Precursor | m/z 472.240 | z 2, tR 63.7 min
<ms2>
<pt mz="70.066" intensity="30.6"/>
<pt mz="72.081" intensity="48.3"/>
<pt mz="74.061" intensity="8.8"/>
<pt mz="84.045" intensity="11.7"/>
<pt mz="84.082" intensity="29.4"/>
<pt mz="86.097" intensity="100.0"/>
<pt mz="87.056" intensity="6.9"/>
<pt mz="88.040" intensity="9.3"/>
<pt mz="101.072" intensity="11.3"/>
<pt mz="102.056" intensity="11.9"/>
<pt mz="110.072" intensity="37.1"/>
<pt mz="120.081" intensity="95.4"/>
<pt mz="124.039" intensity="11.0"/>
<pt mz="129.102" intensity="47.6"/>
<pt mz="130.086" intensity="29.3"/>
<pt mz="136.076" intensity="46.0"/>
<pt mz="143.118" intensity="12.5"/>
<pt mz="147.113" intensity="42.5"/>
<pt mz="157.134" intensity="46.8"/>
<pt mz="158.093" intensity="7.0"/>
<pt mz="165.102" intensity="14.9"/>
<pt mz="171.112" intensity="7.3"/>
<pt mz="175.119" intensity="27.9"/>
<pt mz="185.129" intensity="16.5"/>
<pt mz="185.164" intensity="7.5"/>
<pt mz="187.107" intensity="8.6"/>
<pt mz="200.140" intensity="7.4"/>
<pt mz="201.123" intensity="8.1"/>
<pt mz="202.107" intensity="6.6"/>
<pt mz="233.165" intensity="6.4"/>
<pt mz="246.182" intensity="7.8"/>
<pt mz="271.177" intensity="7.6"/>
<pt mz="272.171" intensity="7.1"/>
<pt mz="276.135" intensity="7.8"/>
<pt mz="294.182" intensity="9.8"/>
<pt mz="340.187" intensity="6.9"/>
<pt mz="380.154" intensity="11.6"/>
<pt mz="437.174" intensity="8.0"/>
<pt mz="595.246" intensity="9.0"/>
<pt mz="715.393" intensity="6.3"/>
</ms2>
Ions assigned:
147.11 y1
246.18 y2
276.14 b2
129.10 y1-18
130.09 y1-17
72.08 immonium V
84.05 immonium Q-17
84.08 immonium K-17
101.07 immonium Q
120.08 immonium F
Candidate: FQM(ox)FQVK
Confidence: 90%
Modifications: oxidation on M3
Calculated monoisotopic mass: 942.4633 Da
Matched intensity: 40%
Bond coverage: 3 of 6
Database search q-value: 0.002
Source protein: DnaJ homolog dnj-20 (dnj-20, Q8MPX3)
Precursor neutral mass: 942.465 Da
Residues the ladder does not order: F1-Q2, M3-Q5

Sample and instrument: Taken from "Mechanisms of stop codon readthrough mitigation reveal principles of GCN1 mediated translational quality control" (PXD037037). Species in the dataset: Caenorhabditis elegans and Homo sapiens. Digestion enzyme: trypsin. Instrument: Q Exactive HF; fragmentation: HCD.